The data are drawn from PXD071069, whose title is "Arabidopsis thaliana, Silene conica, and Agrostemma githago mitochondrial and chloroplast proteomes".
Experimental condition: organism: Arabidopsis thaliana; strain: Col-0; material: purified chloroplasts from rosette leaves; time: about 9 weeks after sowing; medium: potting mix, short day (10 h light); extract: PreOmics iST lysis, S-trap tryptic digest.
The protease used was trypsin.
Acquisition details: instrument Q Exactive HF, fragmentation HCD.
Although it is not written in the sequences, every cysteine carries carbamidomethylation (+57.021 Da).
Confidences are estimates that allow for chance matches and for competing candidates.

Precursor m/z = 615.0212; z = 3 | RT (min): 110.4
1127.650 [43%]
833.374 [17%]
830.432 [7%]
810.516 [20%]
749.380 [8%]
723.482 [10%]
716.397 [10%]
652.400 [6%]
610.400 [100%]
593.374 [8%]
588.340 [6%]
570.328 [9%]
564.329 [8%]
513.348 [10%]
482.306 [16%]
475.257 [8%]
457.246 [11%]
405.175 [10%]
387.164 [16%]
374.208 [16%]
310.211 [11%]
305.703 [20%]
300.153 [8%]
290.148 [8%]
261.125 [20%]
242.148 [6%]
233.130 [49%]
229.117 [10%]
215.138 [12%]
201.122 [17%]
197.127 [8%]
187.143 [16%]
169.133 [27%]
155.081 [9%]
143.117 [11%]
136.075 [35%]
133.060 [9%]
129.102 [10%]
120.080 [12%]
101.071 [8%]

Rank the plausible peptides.
- M[+15.9949]IITLQPGYSIPPLRK (confident)

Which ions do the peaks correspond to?
| m/z | ion |
|---|---|
| 513.348 | y4 |
| 610.400 | y5 |
| 305.703 | y5(2+) |
| 723.482 | y6 |
| 810.516 | y7 |
| 1127.650 | y10 |
| 564.329 | y10(2+) |
| 261.125 | b2 |
| 374.208 | b3 |
| 475.257 | b4 |
| 588.340 | b5 |
| 716.397 | b6 |
| 129.102 | y1-18 |
| 593.374 | y5-17 |
| 197.127 | b2-64 |
| 310.211 | b3-64 |
| 457.246 | b4-18 |
| 570.328 | b5-18 |
| 652.400 | b6-64 |
| 233.130 | a2 |
| 155.081 | int(PG) |
| 187.143 | int(IT-28) |
| 201.122 | int(SI) |
| 215.138 | int(IT) |
| 242.148 | int(LQ) |
| 405.175 | int(PGYS) |
| 101.071 | Q immonium |
| 136.075 | Y immonium |

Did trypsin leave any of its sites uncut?
Total missed: 1 (after R15).